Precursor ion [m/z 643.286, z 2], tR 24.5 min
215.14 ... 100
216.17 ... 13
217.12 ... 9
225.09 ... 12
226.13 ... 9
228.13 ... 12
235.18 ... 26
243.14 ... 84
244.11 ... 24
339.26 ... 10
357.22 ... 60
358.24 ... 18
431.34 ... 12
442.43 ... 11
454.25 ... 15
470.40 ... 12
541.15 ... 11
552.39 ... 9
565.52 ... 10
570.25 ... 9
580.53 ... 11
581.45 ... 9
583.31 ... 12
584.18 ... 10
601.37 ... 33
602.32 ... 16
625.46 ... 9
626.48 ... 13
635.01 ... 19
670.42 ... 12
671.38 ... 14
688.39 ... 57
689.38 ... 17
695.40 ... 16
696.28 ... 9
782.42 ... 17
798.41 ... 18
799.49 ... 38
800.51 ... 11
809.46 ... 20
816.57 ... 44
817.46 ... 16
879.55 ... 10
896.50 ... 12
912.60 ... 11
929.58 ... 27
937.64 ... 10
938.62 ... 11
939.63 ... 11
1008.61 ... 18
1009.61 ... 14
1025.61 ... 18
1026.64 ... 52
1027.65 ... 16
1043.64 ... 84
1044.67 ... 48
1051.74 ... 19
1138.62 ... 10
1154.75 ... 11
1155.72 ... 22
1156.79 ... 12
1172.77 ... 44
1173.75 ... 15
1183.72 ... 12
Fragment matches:
m/z 235.18: y2 +SE
m/z 601.37: y5 +HDN
m/z 688.39: y6 +S
m/z 816.57: y7 +Q
m/z 929.58: y8 +L
m/z 1043.64: y9 +N
m/z 1172.77: y10 +E
m/z 243.14: b2 +IE
m/z 357.22: b3 +N
m/z 470.40: b4 +L
m/z 937.64: b8
m/z 1051.74: b9 +N
m/z 1138.62: b10 +S
m/z 583.31: y5-H2O
m/z 670.42: y6-H2O
m/z 671.38: y6-NH3
m/z 798.41: y7-H2O
m/z 1025.61: y9-H2O
m/z 339.26: b3-H2O
m/z 580.53: b5-H2O
m/z 215.14: a2
m/z 442.43: a4
m/z 358.24: b3 isotope
m/z 602.32: y5 isotope
m/z 689.38: y6 isotope
m/z 817.46: y7 isotope
m/z 1044.67: y9 isotope
m/z 1173.75: y10 isotope
Best candidate: IENLQSHDNSE, confident
Calculated monoisotopic mass: 1284.5582 Da
Share of listed intensity explained: 62%
Cleavages seen: 9 of 10
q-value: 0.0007
Measured neutral mass: 1284.557 Da
Cleavage: one end was not made by the enzyme
Order taken from the database: H7-D8

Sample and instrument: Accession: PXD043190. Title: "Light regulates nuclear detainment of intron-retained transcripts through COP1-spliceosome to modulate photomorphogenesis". Material from Arabidopsis thaliana was analysed. Experimental condition: genotype: DCS4 overexpression (Flag tag); treatment: immunoprecipitation bait DCS4 (Flag tag). Protease used: trypsin. The instrument in this experiment was Orbitrap Fusion; ions were fragmented by HCD. Fragments were measured at unit resolution, so match them within 0.5 m/z.